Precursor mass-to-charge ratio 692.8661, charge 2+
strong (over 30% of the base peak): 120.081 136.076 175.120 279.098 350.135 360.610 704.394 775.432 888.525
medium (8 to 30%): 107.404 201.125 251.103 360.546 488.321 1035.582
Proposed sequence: YDAFLASESILR
Chance of being right: 99%
PTMs: none | Intensity explained: 91% | Bond coverage: 7 of 11 | Protein: Large ribosomal subunit protein uL1 (rpl10a, Q86L05) | Taxon: Dictyostelium discoideum | Observed mass: 1383.718 Da | Residues whose order the peaks leave open: Y1-D2, S7-E8, S9-L11
Identified fragments: y1 at 175.120 | y4 at 488.321 | y6 at 704.394 | y7 at 775.432 | y8 at 888.525 | y9 at 1035.582 | b2 at 279.098 | b3 at 350.135 | a2 at 251.103 | int. SI at 201.125 | immonium F at 120.081 | immonium Y at 136.076

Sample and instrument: The sample was taken from Dictyostelium discoideum. Peptides were generated by digestion with trypsin. Instrument and fragmentation method: Q Exactive, HCD.